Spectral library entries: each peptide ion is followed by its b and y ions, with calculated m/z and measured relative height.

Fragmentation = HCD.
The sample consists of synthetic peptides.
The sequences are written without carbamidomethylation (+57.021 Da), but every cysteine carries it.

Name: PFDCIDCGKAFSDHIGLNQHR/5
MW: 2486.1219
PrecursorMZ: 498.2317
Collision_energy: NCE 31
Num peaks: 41
156.593 6 y2^2
175.119 40 y1
220.622 3 y3^2
245.128 20 b2
277.643 6 y4^2
312.178 33 y2
325.514 12 y8^3
334.185 4 y5^2
360.155 24 b3
362.696 26 y6^2
419.238 25 y7^2
440.236 22 y3
441.890 2 y11^3
487.768 20 y8^2
520.186 34 b4
527.274 7 y14^3
545.281 6 y9^2
550.894 7 b14^3
554.279 29 y4
580.618 24 y15^3
582.744 3 b10^2
588.797 16 y10^2
607.596 11 b16^3
618.960 27 y16^3
645.291 7 b17^3
656.655 19 y17^3
662.331 15 y11^2
667.363 12 y5
683.305 5 b18^3
697.850 32 y12^2
709.999 16 y18^3
724.385 100 y6
757.308 13 b13^2
761.897 6 y13^2
790.408 13 y14^2
837.469 23 y7
870.423 10 y15^2
927.937 16 y16^2
974.528 5 y8
984.479 4 y17^2
1176.587 2 y10

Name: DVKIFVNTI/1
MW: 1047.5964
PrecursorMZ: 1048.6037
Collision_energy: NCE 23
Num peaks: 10
343.198 9 b3
456.282 58 b4
593.329 17 y5
603.350 57 b5
702.419 100 b6
706.413 18 y6
816.461 36 b7
834.508 24 y7
917.509 57 b8
933.577 23 y8

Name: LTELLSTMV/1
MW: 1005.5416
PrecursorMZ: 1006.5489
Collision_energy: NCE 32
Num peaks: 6
215.139 26 b2
249.127 10 y2
344.182 100 b3
350.174 7 y3
457.266 73 b4
570.350 19 b5

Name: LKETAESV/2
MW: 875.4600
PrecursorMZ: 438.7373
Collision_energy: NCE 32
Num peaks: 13
118.086 79 y1
205.118 100 y2
242.186 16 b2
334.161 1 y3
336.682 2 b6^2
371.229 13 b3
380.198 2 b7^2
472.277 5 b4
506.246 2 y5
543.314 13 b5
672.356 20 b6
759.388 15 b7
763.383 13 y7

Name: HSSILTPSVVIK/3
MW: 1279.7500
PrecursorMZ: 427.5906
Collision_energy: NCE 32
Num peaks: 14
147.113 31 y1
225.098 50 b2
260.197 27 y2
312.130 29 b3
320.177 8 b6^2
321.713 54 y6^2
359.265 20 y3
425.214 100 b4
458.334 12 y4
538.298 60 b5
545.366 30 y5
639.346 5 b6
642.419 98 y6
743.466 9 y7

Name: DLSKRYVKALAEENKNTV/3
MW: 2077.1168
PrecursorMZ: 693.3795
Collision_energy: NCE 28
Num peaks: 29
118.086 10 y1
219.134 40 y2
229.118 25 b2
316.150 10 b3
333.177 8 y3
431.743 8 b7^2
444.245 5 b4
461.272 12 y4
495.790 62 b8^2
531.309 62 b9^2
575.315 12 y5
587.851 100 b10^2
600.346 10 b5
623.369 58 b11^2
687.891 30 b12^2
704.357 15 y6
752.412 22 b13^2
809.433 40 b14^2
817.947 20 y14^2
833.400 20 y7
862.478 30 b7
873.481 50 b15^2
904.437 40 y8
925.510 10 y16^2
930.502 22 b16^2
981.026 10 b17^2
990.573 30 b8
1061.610 15 b9
1088.558 10 y10

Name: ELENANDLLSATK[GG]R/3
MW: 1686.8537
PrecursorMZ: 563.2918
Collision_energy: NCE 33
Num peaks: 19
175.119 6 y1
243.134 4 b2
295.174 1 y4^2
338.690 2 y5^2
372.177 1 b3
395.233 2 y6^2
417.257 5 y2
486.219 1 b4
518.305 19 y3
557.257 4 b5
589.342 25 y4
671.299 2 b6
676.374 100 y5
786.326 10 b7
789.458 38 y6
899.411 3 b8
902.542 6 y7
1017.569 4 y8
1131.612 3 y9

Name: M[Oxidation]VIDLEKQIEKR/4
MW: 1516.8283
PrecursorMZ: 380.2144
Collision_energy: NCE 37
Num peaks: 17
152.111 2 y2^2
175.119 91 y1
247.111 3 b2
273.174 3 y4^2
303.214 100 y2
337.203 6 y5^2
360.195 3 b3
401.251 32 y6^2
432.257 56 y3
465.772 16 y7^2
475.222 3 b4
522.314 12 y8^2
545.341 69 y4
579.828 25 y9^2
673.399 90 y5
801.494 29 y6
930.537 16 y7

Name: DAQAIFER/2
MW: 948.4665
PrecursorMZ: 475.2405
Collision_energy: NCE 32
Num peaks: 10
175.119 29 y1
187.071 29 b2
282.661 3 y4^2
304.162 13 y2
315.130 24 b3
386.167 16 b4
451.230 61 y3
564.314 58 y4
635.351 100 y5
763.410 24 y6

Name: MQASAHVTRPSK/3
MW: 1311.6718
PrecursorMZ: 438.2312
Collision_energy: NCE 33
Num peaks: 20
147.113 5 y1
234.145 4 y2
260.106 25 b2
313.639 2 b6^2
331.143 2 b3
331.198 19 y3
344.211 2 y6^2
412.741 72 y7^2
448.259 21 y8^2
487.299 10 y4
491.775 32 y9^2
527.294 100 y10^2
588.346 78 y5
591.323 21 y11^2
626.271 1 b6
687.415 84 y6
824.474 28 y7
895.511 10 y8
982.543 11 y9
1053.580 1 y10